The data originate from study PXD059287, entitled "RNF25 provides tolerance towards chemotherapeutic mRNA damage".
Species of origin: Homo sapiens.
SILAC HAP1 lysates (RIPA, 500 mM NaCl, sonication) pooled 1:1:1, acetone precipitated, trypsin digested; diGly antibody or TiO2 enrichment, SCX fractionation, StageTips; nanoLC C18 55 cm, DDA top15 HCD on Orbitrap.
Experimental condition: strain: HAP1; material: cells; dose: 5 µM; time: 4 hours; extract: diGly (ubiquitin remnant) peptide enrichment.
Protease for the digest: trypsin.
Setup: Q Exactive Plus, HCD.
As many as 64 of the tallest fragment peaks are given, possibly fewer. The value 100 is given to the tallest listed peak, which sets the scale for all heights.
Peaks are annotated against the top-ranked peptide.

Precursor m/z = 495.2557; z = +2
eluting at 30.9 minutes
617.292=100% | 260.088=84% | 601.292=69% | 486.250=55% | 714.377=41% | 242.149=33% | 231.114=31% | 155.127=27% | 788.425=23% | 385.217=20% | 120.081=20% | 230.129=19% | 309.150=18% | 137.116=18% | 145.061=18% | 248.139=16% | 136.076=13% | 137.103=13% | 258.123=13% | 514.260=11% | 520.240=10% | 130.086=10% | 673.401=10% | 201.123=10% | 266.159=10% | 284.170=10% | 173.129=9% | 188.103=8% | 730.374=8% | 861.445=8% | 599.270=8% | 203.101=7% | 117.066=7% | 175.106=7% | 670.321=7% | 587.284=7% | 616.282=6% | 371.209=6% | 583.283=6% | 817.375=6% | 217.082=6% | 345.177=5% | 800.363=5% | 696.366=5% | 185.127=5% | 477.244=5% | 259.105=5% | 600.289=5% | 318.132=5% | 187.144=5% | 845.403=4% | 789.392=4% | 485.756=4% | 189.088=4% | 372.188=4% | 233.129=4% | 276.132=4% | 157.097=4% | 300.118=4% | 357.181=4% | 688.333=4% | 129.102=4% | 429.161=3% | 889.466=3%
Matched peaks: imm. F (120.081), y1-H2O (137.116), y1 (155.127), a2 (248.139), b2-H2O (258.123), b2-NH3 (259.105), y2-H2O (266.159), b2 (276.132), y2 (284.170), internal-SET-H2O (300.118), internal-SET (318.132), b3-H2O (371.209), b3-NH3 (372.188), y3 (385.217), prec-H2O++ (486.250), y4 (514.260), y5-H2O (583.283), b5-H2O (587.284), y5 (601.292), b6-H2O (688.333), y6-H2O (696.366), y6 (714.377), b7-H2O (817.375), y7 (861.445)
Proposed sequence: QFLSETEK[+8.0142]
Conf.: almost certain, 99%
Modified residues: a heavy SILAC label on K8
Molecular formula: C37[13C]6H68N8[15N]2O16
Intensity explained: 41%
Organism: Homo sapiens